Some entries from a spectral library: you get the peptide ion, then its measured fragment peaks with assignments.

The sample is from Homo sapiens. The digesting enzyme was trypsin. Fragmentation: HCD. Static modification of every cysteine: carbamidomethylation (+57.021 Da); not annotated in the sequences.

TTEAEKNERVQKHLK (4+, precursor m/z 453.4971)
101.071 / 55 <imm. Q>, 102.055 / 182 <imm. E>, 104.053 / 57, 110.071 / 239 <imm. H>, 112.075 / 90, 129.102 / 999 <y1-H2O>, 130.086 / 559 <y1-NH3>, 131.080 / 77,
136.075 / 62, 137.116 / 542, 140.070 / 54, 147.112 / 198 <y1>, 155.081 / 68, 157.097 / 196, 173.091 / 88, 175.107 / 262 <a2>,
175.119 / 47, 181.138 / 73, 183.076 / 51, 185.091 / 154 <b2-H2O>, 201.086 / 77, 203.101 / 363 <b2>, 231.096 / 131, 231.123 / 101,
240.133 / 66, 242.185 / 51 <y2-H2O>, 248.147 / 78, 251.148 / 60, 260.195 / 95 <y2>, 366.711 / 88, 396.228 / 60, 421.582 / 64,
433.488 / 63, 438.240 / 69, 446.573 / 67, 464.602 / 59, 488.270 / 63, 488.595 / 42, 493.950 / 145 <y12+++>, 494.283 / 181 <y12+++ isotope>,
498.241 / 73, 524.957 / 117, 525.281 / 202, 530.960 / 323, 533.755 / 68, 536.962 / 142 <y13+++>, 564.639 / 84, 565.311 / 82,
567.822 / 59 <y9-NH3++>, 570.646 / 216 <y14+++>, 573.973 / 59, 576.336 / 169 <y9++>, 601.818 / 56, 640.383 / 190 <y10++>, 640.876 / 96, 657.336 / 129,
666.341 / 83, 667.362 / 77, 667.863 / 81, 704.902 / 140 <y11++>, 722.883 / 120, 731.900 / 94 <y12-NH3++>, 732.391 / 88, 740.420 / 244 <y12++>
Estimated confidence: very strong

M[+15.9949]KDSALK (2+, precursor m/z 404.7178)
127.096 / 56, 129.103 / 999 <y1-H2O>, 130.087 / 639 <y1-NH3>, 140.208 / 39, 145.556 / 41, 147.114 / 770 <y1>, 159.078 / 67 <int(SA)>, 159.916 / 46,
165.070 / 45, 167.083 / 45, 185.057 / 46, 189.232 / 42, 212.141 / 105 <b2-CH4SO>, 216.278 / 51, 247.131 / 107, 254.152 / 98,
256.094 / 77 <int(DSA-H2O)>, 260.198 / 228 <y2>, 274.106 / 123 <int(DSA)>, 276.139 / 69 <b2>, 279.063 / 52, 322.688 / 83 <y6-NH3++>, 331.200 / 87 <y6++>, 334.209 / 77,
350.189 / 98, 364.204 / 449, 372.718 / 963 <p-CH4SO++>, 386.955 / 92, 387.192 / 129 <int(DSAL)>, 391.166 / 106 <b3>, 396.210 / 85, 418.270 / 380 <y4>,
516.276 / 81, 524.935 / 82, 525.271 / 81, 533.297 / 996 <y5>, 549.238 / 353 <b5>, 598.322 / 106 <b6-CH4SO>, 642.347 / 72, 661.395 / 219 <y6>,
662.319 / 134 <b6>, 671.378 / 266
Estimated confidence: very strong

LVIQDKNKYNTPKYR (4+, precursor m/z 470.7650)
101.071 / 132 <imm. Q>, 102.055 / 177, 110.071 / 435, 120.080 / 227, 129.065 / 118, 129.102 / 999, 131.117 / 109, 136.075 / 352 <imm. Y>,
137.116 / 391, 143.117 / 218, 159.091 / 413, 170.059 / 190, 171.112 / 294, 173.127 / 118, 175.118 / 294 <y1>, 181.138 / 196,
185.164 / 912 <a2>, 201.123 / 103, 203.102 / 112, 213.159 / 222 <b2>, 226.118 / 111, 228.133 / 94, 237.122 / 98, 242.149 / 98,
284.101 / 125, 288.201 / 298, 310.179 / 94, 312.708 / 94, 390.207 / 117, 439.221 / 145, 461.249 / 91, 483.782 / 131,
487.353 / 124, 507.593 / 126, 512.934 / 244, 513.264 / 403, 532.275 / 166, 539.300 / 214, 539.795 / 141, 545.301 / 372,
548.308 / 180, 550.961 / 139, 556.631 / 261 <y13+++>, 556.965 / 357 <y13+++ isotope>, 563.330 / 286 <y4>, 575.349 / 139, 589.653 / 104 <y14+++>, 589.985 / 130 <y14+++ isotope>,
624.409 / 124, 639.336 / 280, 656.349 / 223, 656.868 / 157, 673.358 / 347, 682.336 / 89, 705.358 / 114 <y11-NH3++>, 713.872 / 211 <y11++>,
753.382 / 217, 760.880 / 96, 768.893 / 107 <y12-H2O++>, 769.399 / 165 <y12-H2O++ isotope>, 769.886 / 107, 772.429 / 232, 778.407 / 258, 941.479 / 97 <y7>
Estimated confidence: very strong

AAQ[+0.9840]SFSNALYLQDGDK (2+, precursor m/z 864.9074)
115.087 / 117 <a2>, 120.081 / 71 <imm. F>, 129.102 / 40 <y1-H2O>, 130.086 / 35 <y1-NH3>, 143.082 / 203 <b2>, 147.113 / 57 <y1>, 199.071 / 66 <int(Q[+0.9840]S-H2O)>, 201.087 / 72 <int(AQ[+0.9840])>,
207.113 / 57 <int(SF-CO)>, 217.080 / 46 <int(Q[+0.9840]S)>, 235.108 / 44 <int(SF)>, 245.129 / 40, 270.108 / 49, 271.109 / 55, 272.124 / 88 <b3>, 288.137 / 101,
319.161 / 252 <y3>, 341.146 / 68 <b4-H2O>, 346.140 / 41, 359.169 / 132, 374.170 / 48, 375.169 / 34, 417.178 / 49, 434.189 / 382 <y4>,
443.190 / 39, 446.203 / 36, 460.219 / 58, 461.205 / 58, 478.230 / 62 <a5>, 488.212 / 98 <b5-H2O>, 490.199 / 32, 506.225 / 55 <b5>,
544.236 / 95 <y5-H2O>, 545.221 / 182 <y5-NH3>, 562.247 / 346 <y5>, 575.243 / 43 <b6-H2O>, 602.298 / 45, 618.251 / 73, 640.298 / 36, 657.320 / 39 <y6-H2O>,
672.261 / 57, 675.331 / 767 <y6>, 690.272 / 42 <b7-NH3>, 707.300 / 38 <b7>, 743.302 / 62, 760.327 / 48 <b8-H2O>, 761.313 / 108 <b8-NH3>, 778.337 / 141 <b8>,
820.384 / 37 <y7-H2O>, 821.375 / 34 <y7-NH3>, 838.394 / 999 <y7>, 856.389 / 60 <p-NH3++>, 873.414 / 42 <b9-H2O>, 874.398 / 95 <b9-NH3>, 891.419 / 63 <b9>, 951.478 / 631 <y8>,
1022.515 / 319 <y9>, 1037.462 / 54 <b10-NH3>, 1054.482 / 42 <b10>, 1136.559 / 283 <y10>, 1206.570 / 47 <y11-NH3>, 1223.591 / 575 <y11>, 1370.660 / 139 <y12>, 1457.697 / 102 <y13>
Estimated confidence: very strong